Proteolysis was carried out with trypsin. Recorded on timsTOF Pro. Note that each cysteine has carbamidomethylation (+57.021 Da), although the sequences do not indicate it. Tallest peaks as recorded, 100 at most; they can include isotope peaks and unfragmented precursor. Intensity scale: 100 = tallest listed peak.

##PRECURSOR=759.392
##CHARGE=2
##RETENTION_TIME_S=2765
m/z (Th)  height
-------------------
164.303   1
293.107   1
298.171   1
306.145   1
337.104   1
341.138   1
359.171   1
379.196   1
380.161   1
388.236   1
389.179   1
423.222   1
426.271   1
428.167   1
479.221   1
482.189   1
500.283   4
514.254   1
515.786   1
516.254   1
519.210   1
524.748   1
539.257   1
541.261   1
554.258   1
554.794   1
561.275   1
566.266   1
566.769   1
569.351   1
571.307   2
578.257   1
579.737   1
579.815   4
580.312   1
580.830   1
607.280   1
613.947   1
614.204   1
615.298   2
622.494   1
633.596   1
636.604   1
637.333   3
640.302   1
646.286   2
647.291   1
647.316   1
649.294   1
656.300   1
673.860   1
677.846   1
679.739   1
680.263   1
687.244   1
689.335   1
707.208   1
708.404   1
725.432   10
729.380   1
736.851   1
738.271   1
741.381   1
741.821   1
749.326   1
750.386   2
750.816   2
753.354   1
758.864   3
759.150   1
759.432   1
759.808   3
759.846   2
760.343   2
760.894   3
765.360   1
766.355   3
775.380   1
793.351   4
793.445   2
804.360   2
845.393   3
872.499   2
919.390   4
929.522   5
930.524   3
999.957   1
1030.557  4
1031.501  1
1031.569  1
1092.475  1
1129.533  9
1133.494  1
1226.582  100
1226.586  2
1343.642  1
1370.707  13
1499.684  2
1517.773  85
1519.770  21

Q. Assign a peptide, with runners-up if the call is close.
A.
* FPDQTGFPKPIDR, probability 99%

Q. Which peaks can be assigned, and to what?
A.
- y4, 500.28
- y9^2, 515.79
- y10-17^2, 571.31
- y10^2, 579.82
- y10^2 iso1, 580.31
- y11^2, 637.33
- b6, 646.29
- b6 iso1, 647.29
- y6-17, 708.40
- y6, 725.43
- prec-18^2, 750.39
- a7, 765.36
- b7, 793.35
- y7, 872.50
- y8, 929.52
- y8 iso1, 930.52
- y9, 1030.56
- y9 iso1, 1031.57
- y12, 1370.71
- prec, 1517.77

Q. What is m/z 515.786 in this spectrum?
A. m/z 515.786: y9^2, the last 9 residues (TGFPKPIDR), charge 2+.